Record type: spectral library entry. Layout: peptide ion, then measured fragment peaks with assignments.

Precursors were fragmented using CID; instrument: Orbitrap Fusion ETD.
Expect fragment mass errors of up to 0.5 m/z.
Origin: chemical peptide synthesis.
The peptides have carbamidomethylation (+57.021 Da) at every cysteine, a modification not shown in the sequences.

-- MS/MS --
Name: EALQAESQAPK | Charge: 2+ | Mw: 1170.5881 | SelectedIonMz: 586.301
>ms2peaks
201.02;0.068[b2] 226.12;0.061[y2-H2O] 242.10;0.152 244.13;0.424[y2]
268.18;0.057 272.07;0.056 296.10;0.163[b3-H2O] 313.13;0.066
314.12;0.099[b3] 315.14;0.286[y3] 420.87;0.145[y8-H2O++] 424.22;0.308[b4-H2O]
425.21;0.063 429.84;0.194[y8++] 442.24;0.128[b4] 443.20;0.124[y4]
478.29;0.076 485.52;0.052 486.38;0.429[y9++] 495.31;0.345[b5-H2O]
496.30;0.091[b5-H2O isotope] 511.39;0.049 513.29;0.226[b5] 514.21;0.052[b5 isotope]
520.40;0.094 522.38;0.064 529.31;0.061 530.29;0.688[y5]
531.29;0.096[y5 isotope] 533.54;0.049 541.30;0.050 550.28;0.059
554.48;0.048 557.24;0.046 559.85;0.093 564.33;0.045
568.37;0.408 569.21;0.141 571.04;0.064 574.07;0.075
577.12;0.784[precursor-H2O++] 577.83;0.486 624.30;0.232[b6-H2O] 625.37;0.052
642.31;0.138[b6] 659.30;0.597[y6] 660.28;0.125[y6 isotope] 705.76;0.061
711.33;0.085[b7-H2O] 729.40;0.051[b7] 730.36;1.000[y7] 731.36;0.230[y7 isotope]
839.39;0.068[b8-H2O] 840.35;0.055 841.39;0.061[y8-NH3] 857.38;0.134[b8]
858.41;0.416[y8] 859.40;0.116[y8 isotope] 893.42;0.048 910.39;0.419[b9-H2O]
911.37;0.124 928.41;0.309[b9] 929.41;0.058[b9 isotope] 971.49;0.068[y9]
Chance of being right: 0.99

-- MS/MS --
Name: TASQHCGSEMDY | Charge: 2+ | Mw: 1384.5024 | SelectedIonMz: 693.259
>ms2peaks
297.10;0.132[y2] 428.17;0.083[y3] 479.45;0.062 487.12;0.134
507.35;0.070[b5-H2O] 515.19;0.230 516.76;0.125 525.27;0.058[b5]
530.16;0.055 536.13;0.094 545.34;0.060 547.14;0.057
557.27;0.053[y4] 560.25;0.077 578.03;0.062 585.37;0.058
586.37;0.124 588.31;0.060 590.46;0.054 593.74;0.270
599.93;0.055 602.80;1.000[b11++] 604.07;0.109 606.21;0.079
607.26;0.374[y10++] 608.34;0.064 618.22;0.059 629.26;0.375
631.06;0.065 632.09;0.057 639.34;0.061 640.47;0.053
643.08;0.062 644.47;0.070 647.46;0.081 649.39;0.124
650.43;0.082 655.47;0.057 657.38;0.102 660.58;0.068
661.45;0.136 662.52;0.062 666.43;0.101 669.32;0.072
670.31;0.087 671.28;0.124 675.24;0.906 676.31;0.145
677.56;0.074 680.44;0.053 681.15;0.075 681.86;0.059
683.74;0.239 684.44;0.755[precursor-H2O++] 829.31;0.072[b8] 858.39;0.055
958.33;0.208[b9] 959.41;0.060[b9 isotope] 998.39;0.057[y8] 1029.49;0.120
1030.47;0.063 1032.44;0.069 1089.38;0.324[b10] 1213.43;0.092[y10]
Chance of being right: 0.99